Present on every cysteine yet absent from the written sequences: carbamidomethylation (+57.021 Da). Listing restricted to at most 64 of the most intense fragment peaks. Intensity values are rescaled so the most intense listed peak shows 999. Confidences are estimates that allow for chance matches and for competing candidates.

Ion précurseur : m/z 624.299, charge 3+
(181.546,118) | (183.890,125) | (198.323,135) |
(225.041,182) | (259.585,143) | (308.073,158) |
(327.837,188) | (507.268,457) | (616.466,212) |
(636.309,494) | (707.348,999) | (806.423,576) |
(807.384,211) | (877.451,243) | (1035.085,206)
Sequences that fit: {"AVCM[Oxidation]LSNTTAVAEAW[Trp->Kynurenin]AR": "35%"}
Neutral mass: 1869.875 Da
Peak assignments: 507.268 -> y4; 636.309 -> y5; 707.348 -> y6; 806.423 -> y7; 877.451 -> y8; 308.073 -> int(CM[Oxidation])

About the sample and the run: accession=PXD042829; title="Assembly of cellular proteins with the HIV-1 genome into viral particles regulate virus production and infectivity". The sample was prepared from Homo sapiens. Recorded for this sample: strain: Jurkat Flp-In T-REx; material: GFP-trap immunoprecipitate from cell lysate. The proteins were cleaved with trypsin. Spectra were acquired on Q Exactive. Processing: isotope clusters collapsed and converted to charge 1; other peaks left as measured.